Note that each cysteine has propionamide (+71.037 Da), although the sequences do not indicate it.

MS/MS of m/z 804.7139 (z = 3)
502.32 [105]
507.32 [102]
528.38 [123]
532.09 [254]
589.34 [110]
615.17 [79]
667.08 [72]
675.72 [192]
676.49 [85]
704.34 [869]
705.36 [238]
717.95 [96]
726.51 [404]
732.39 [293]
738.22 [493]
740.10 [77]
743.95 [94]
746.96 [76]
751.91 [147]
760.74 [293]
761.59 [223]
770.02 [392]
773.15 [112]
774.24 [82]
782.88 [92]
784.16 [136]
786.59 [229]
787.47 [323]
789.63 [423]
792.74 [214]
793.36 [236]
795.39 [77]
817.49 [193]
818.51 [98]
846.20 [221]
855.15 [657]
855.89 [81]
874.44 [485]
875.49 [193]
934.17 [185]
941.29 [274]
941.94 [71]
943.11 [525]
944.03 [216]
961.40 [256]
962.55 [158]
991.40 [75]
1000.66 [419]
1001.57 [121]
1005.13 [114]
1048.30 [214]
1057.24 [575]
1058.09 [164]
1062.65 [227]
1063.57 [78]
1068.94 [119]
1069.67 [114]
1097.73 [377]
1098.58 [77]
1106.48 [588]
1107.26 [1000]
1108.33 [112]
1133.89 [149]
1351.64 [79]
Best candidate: TVVIDPGHGGSDSGATSGLN[Deamidated]GGAQEK (high, 95%)
Modified residues: deamidation on N20
Chemical formula: C98H158N30O41
Intensity explained: 57%
Taxon: Clostridioides difficile
Measured neutral mass: 2411.120 Da
Annotation: 528.38 is b5, 532.09 is y5 or y11²⁺, 589.34 is y6, 675.72 is b15²⁺, 704.34 is y7, 705.36 is y7 M+1, 726.51 is b16²⁺, 738.22 is y24³⁺, 770.02 is b17²⁺, 789.63 is b18-H2O²⁺, 817.49 is y8, 818.51 is y8 M+1, 855.15 is b19²⁺, 874.44 is y9, 875.49 is y9 M+1, 941.29 is b21²⁺, 943.11 is y21²⁺, 961.40 is y10, 962.55 is y10 M+1, 991.40 is y22-H2O²⁺, 1000.66 is y22²⁺, 1005.13 is b23²⁺, 1057.24 is y23²⁺, 1062.65 is y11, 1063.57 is y11 M+1, 1068.94 is b24²⁺, 1106.48 is y24²⁺

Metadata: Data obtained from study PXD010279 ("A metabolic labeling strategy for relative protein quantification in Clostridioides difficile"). The sample was obtained from Clostridioides difficile 630. Cytosolic protein from sonicated cells, 14N sample mixed 1:1 with 15N heavy standard, SDS-PAGE with 10 gel slices, in-gel trypsin digestion, iRT peptides; nanoLC C18 80 min gradient, LTQ Orbitrap Velos Pro, top-20 DDA. The sample: strain: 630Δerm; material: cells; extract: cytosolic protein fraction; medium: brain heart infusion (BHI) complex medium; time: late exponential phase; internal standard: 15N-labelled cells grown on 15N-CDCM. The proteins underwent trypsin digestion. Acquisition: CID on LTQ Orbitrap Velos. Fragments were measured at unit resolution, so match them within 0.5 m/z.